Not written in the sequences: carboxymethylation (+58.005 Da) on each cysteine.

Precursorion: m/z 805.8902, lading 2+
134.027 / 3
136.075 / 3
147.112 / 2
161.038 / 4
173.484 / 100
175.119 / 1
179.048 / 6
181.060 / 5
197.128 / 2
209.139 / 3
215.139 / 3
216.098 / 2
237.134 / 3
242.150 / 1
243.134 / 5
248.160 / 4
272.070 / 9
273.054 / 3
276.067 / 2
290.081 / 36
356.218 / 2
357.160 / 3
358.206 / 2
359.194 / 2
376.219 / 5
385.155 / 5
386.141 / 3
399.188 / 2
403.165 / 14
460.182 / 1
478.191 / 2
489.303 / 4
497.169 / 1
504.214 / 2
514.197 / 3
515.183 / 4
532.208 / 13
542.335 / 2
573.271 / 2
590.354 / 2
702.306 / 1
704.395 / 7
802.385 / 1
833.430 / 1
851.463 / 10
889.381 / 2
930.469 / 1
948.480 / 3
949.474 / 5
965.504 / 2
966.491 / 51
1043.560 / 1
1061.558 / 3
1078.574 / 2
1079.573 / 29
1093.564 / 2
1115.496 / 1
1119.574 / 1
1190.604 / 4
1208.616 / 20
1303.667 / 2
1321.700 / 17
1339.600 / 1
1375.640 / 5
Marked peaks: a1 = 134.027, y1 = 147.112, TL-H2O internal = 197.128, TL internal = 215.139, NT internal = 216.098, QL internal = 242.150, LE internal = 243.134, y2 = 248.160, b2-H2O = 272.070, b2-NH3 = 273.054, b2 = 290.081, LEI internal = 356.218, y3-H2O = 358.206, y3-NH3 = 359.194, y3 = 376.219, b3-H2O = 385.155, b3-NH3 = 386.141, b3 = 403.165, N[Deamidated]FNT internal = 478.191, y4 = 489.303, a4 = 504.214, b4-H2O = 514.197, b4-NH3 = 515.183, b4 = 532.208, y5 = 590.354, y6 = 704.395, y7 = 851.463, b7-H2O = 889.381, y8-H2O = 948.480, y8 = 966.491, y9-H2O = 1061.558, y9 = 1079.573, y10-H2O = 1190.604, y10 = 1208.616, y11 = 1321.700
Candidates, best first:
1. CQLEIN[Deamidated]FNTLQTK | very high, 99%
Mass error: +0.0 ppm; Share of listed intensity explained: 63%; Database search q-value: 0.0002; Measured neutral mass: 1609.766 Da

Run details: The sample under study is from Sus scrofa. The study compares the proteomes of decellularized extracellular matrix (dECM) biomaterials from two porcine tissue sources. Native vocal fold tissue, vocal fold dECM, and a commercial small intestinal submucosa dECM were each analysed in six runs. Protein digestion was performed with trypsin. What were the spectra measured on? Orbitrap Fusion.